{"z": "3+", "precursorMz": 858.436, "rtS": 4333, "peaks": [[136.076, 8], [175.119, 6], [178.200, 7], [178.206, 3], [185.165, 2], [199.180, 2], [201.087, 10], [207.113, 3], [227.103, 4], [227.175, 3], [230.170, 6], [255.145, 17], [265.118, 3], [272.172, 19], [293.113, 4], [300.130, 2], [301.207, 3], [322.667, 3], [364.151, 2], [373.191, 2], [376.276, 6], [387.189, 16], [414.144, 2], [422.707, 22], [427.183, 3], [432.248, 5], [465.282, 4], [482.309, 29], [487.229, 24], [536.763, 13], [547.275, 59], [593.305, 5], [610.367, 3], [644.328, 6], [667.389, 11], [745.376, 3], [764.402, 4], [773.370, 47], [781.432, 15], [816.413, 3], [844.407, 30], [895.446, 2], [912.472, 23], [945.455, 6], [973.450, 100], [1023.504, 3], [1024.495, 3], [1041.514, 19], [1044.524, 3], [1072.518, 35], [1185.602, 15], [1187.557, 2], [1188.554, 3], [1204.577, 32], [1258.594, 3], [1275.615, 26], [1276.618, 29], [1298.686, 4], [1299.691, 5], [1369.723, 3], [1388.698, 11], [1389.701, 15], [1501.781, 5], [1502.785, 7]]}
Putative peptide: (tmt)-AMDPEAEVLLAYEMNGQPLPR
Estimated probability: 99%
Mods: a TMT 6/10/11-plex tag on the N-terminus
Formula: C110[13C]4H182N27[15N]O35S2
Theoretical neutral mass: 2572.2868 Da
Explained intensity: 86%
Bond coverage: 19 of 20
Source protein: Sulfite oxidase, mitochondrial (Suox, Q8R086)
Location: 340-360
Protein's organism: Mus musculus
Measured neutral mass: 2572.286 Da
Fragment ions: [(136.076, "immonium Y"), (175.119, "y1"), (199.180, "internal LL-CO"), (201.087, "internal EA"), (227.103, "internal PE"), (227.175, "internal LL"), (230.170, "tag ion"), (255.145, "y2-NH3"), (265.118, "internal YE-CO"), (272.172, "y2"), (293.113, "internal YE"), (300.130, "internal NGQ"), (301.207, "b1"), (364.151, "internal AYE"), (427.183, "internal PEAE"), (432.248, "b2"), (465.282, "y4-NH3"), (482.309, "y4"), (547.275, "b3"), (610.367, "y5"), (644.328, "b4"), (667.389, "y6"), (745.376, "a5"), (764.402, "y7-NH3"), (773.370, "b5"), (781.432, "y7"), (816.413, "a6"), (844.407, "b6"), (895.446, "y8-NH3"), (912.472, "y8"), (945.455, "a7"), (973.450, "b7"), (1023.504, "y9-H2O"), (1024.495, "y9-NH3"), (1041.514, "y9"), (1044.524, "a8"), (1072.518, "b8"), (1185.602, "b9"), (1187.557, "y10-NH3"), (1188.554, "y10-NH3 isotope"), (1204.577, "y10"), (1258.594, "y11-NH3"), (1275.615, "y11"), (1276.618, "y11 isotope"), (1298.686, "b10"), (1299.691, "b10 isotope"), (1369.723, "b11"), (1388.698, "y12"), (1389.701, "y12 isotope"), (1501.781, "y13"), (1502.785, "y13 isotope")]

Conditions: This sample is of Mus musculus origin. The sample: run type: fraction series; material: liver; genotype: Hlcs floxed; time: 24 h fasted; tmt mix: eGFP-injected control and iCre-injected Hlcs liver knockout; fraction: 17. Digestion of the proteins employed trypsin. Instrument and fragmentation method: Orbitrap Fusion Lumos, HCD.